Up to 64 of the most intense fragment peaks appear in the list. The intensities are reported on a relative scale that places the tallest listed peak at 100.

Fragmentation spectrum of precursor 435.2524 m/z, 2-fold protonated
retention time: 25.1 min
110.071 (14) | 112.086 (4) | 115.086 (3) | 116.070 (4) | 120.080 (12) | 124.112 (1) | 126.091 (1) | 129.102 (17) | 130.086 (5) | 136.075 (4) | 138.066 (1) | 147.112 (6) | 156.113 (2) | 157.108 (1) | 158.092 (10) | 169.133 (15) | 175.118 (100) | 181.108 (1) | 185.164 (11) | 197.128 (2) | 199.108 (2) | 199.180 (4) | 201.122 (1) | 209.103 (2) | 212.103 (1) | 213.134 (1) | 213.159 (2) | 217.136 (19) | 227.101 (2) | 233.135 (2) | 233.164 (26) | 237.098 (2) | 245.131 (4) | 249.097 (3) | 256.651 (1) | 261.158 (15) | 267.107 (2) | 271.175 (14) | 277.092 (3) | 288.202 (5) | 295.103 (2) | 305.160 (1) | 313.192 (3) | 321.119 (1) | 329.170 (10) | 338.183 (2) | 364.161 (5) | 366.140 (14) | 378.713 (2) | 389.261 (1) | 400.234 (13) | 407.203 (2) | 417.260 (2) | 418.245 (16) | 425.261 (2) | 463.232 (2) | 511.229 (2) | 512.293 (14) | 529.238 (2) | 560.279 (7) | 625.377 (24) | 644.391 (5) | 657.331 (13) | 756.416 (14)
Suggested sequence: IMLSHLR, 0.99
Mods: none
Formula: C38H68N12O9S
Precursor error: -5.8 ppm
Matched intensity: 48%
Backbone bonds with an ion: 6 of 6
Order taken from the database: none
Marked peaks: y1 (175.118), y2 (288.202), y3 (425.261), y4 (512.293), y4^2+ (256.651), y5 (625.377), y5^2+ (313.192), y6 (756.416), y6^2+ (378.713), b2 (245.131), y1-H2O (157.108), y1-NH3 (158.092), y2-NH3 (271.175), a2 (217.136), int LS (201.122), int LSH (338.183), immonium H (110.071), immonium R-NH3 (112.086)

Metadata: The proteins underwent trypsin digestion. Acquisition: HCD on Orbitrap Exploris 480.